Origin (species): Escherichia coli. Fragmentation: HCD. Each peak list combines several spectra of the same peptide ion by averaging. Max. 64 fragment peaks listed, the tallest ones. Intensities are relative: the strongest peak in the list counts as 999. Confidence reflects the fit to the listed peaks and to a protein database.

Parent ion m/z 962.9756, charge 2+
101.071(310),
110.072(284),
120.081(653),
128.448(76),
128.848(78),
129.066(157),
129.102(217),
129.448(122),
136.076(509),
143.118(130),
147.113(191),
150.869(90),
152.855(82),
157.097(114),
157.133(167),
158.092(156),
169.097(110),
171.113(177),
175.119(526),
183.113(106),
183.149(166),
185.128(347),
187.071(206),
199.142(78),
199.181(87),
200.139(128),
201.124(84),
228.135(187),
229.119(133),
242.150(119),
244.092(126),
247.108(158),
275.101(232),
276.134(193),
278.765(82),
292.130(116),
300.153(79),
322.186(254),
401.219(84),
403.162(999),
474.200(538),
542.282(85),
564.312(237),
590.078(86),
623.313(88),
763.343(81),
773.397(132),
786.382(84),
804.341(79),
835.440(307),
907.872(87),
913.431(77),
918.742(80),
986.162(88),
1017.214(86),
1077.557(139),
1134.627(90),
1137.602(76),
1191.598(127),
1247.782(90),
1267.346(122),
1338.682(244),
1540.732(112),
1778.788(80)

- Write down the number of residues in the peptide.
  It contains 16 residues.

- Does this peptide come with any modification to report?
  Yes. The peptide carries the following: cyclisation to pyroglutamate on Q1.

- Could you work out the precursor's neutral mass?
  1923.937 Da = 2 × (m/z − 1.00728).

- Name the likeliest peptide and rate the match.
  Q[-17.0265]YQALFNLEGVDLEFR (99%)

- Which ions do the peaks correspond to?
  101.071 -> immonium Q, 120.081 -> immonium F, 129.102 -> int(GV-CO), 136.076 -> immonium Y, 157.097 -> int(GV), 157.133 -> int(AL-CO), 158.092 -> y_1-NH3, 175.119 -> y_1, 185.128 -> int(AL), 187.071 -> int(EG), 200.139 -> int(NL-CO), 201.124 -> int(DL-CO), 228.135 -> int(NL), 229.119 -> int(DL), 247.108 -> a_2, 275.101 -> b_2, 292.130 -> int(YQ), 300.153 -> int(LEG), 322.186 -> y_2, 403.162 -> b_3, 474.200 -> b_4, 564.312 -> y_4, 835.440 -> y_7, 1077.557 -> y_9, 1191.598 -> y_10, 1338.682 -> y_11

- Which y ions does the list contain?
  y1, y2, y4, y7, y9, y10 and y11.

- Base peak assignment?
  What appears at m/z 403.162 is b_3, namely the first 3 residues (QYQ), charge 1+.

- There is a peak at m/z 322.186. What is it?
  At m/z 322.186 the ion is y_2, which denotes the last 2 residues (FR), charge 1+.

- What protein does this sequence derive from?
  ATP-dependent Clp protease ATP-binding subunit ClpX (clpX, P0A6H1), residues 336 to 351.